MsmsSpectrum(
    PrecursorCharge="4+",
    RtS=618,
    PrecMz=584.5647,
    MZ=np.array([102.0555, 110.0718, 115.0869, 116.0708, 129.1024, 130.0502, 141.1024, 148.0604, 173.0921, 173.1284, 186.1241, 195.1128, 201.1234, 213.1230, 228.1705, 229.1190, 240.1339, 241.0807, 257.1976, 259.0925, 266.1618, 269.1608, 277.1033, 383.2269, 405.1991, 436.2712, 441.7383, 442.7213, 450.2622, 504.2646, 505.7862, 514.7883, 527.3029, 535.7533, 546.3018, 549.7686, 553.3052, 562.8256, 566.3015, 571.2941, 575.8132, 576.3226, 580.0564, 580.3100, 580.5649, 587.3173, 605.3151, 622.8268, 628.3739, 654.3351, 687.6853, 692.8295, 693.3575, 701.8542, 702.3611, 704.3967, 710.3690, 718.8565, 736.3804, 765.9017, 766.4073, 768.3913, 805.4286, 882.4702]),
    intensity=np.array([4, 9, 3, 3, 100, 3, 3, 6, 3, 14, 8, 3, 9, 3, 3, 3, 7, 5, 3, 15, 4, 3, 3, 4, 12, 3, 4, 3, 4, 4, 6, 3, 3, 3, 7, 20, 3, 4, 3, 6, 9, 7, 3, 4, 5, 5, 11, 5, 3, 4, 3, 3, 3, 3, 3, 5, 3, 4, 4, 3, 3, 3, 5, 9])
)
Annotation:
- 129.10: b2^2
- 259.09: y2-18
- 173.13: TV-28 internal
- 405.20: y3
- 605.32: y5
- 201.12: TV internal
- 186.12: GK internal
- 546.30: y10^2
- 505.79: b10-18^2
- 148.06: y1
- 805.43: y7
- 622.83: b12^2
- 580.56: prec-17^4 iso1
- 102.06: immonium E
- 654.34: y12^2
- 736.38: y21^3
- 580.31: prec-17^4
- 718.86: y13^2
- 450.26: b9^2
- 504.26: y4
- 702.36: b14^2 iso1
- 130.05: y1-18
- 228.17: VK internal
- 628.37: b6
- 173.09: AT internal
- 701.85: b14^2
- 229.12: VE internal
- 580.06: prec-18^4
- 766.41: b15^2 iso1
- 514.79: b10^2
- 277.10: y2
- 693.36: b14-17^2
- 768.39: y14^2
- 257.20: b2
- 765.90: b15^2
Best match: KKEGGKATVETDTGKTVTVKEE - almost certain
Mods: none | Chemical formula: C98H171N27O38 | Calculated monoisotopic mass: 2334.2278 Da | Precursor mass error: +0.8 ppm | Intensity explained: 66% | Neutral mass: 2334.230 Da | Order taken from the database: E3-K6, A7-T8, T11-D12, T13-G14, T16-V17

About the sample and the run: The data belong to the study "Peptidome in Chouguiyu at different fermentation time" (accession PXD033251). Sampled organism(s): Siniperca chuatsi. Sample conditions: material: fermented fish (Chouguiyu); treatment: spontaneous fermentation; time: 8 days fermentation; extract: peptide extract (0.01 M HCl, ethanol deproteinised). No protease was used to prepare these peptides. Setup: Q Exactive HF, HCD.